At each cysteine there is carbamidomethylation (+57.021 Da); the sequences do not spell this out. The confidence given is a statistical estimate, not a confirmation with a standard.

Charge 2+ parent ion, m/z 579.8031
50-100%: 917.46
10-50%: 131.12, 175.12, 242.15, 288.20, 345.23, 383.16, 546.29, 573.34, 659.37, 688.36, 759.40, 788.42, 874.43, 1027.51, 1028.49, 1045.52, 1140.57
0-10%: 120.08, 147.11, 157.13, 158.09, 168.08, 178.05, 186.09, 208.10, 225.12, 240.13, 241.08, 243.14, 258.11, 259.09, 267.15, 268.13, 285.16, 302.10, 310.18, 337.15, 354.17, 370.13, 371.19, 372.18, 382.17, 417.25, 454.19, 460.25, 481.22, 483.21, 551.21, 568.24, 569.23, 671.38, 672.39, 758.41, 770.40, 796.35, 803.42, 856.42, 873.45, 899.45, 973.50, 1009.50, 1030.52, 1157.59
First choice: IQEELEELR
Estimated probability: 0.99
Elemental formula: C49H83N13O19
Theoretical neutral mass: 1157.5928 Da
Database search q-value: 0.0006
Organism: Mus musculus
Order taken from the database: none
Peak labels:
- y(1), 175.12
- y(2), 288.20
- y(3), 417.25
- y(4), 546.29
- y(5), 659.37
- y(6), 788.42
- y(7), 917.46
- y(8), 1045.52
- b(2), 242.15
- b(3), 371.19
- y(1)-17, 158.09
- y(6)-18, 770.40
- y(7)-18, 899.45
- y(8)-18, 1027.51
- y(8)-17, 1028.49
- b(2)-17, 225.12
- b(3)-17, 354.17
- b(4)-17, 483.21
- internal EE-18, 241.08
- internal EL, 243.14
- internal QE, 258.11
- internal EE, 259.09
- internal EEL, 372.18

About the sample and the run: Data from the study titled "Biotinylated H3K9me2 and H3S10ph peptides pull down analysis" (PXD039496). The sample was taken from Mus musculus. Digestion was done with trypsin. Measurements were performed with Orbitrap Fusion Lumos as the instrument. The peak lists were processed by MaxQuant, which moves fragments of known charge to their 1+ m/z.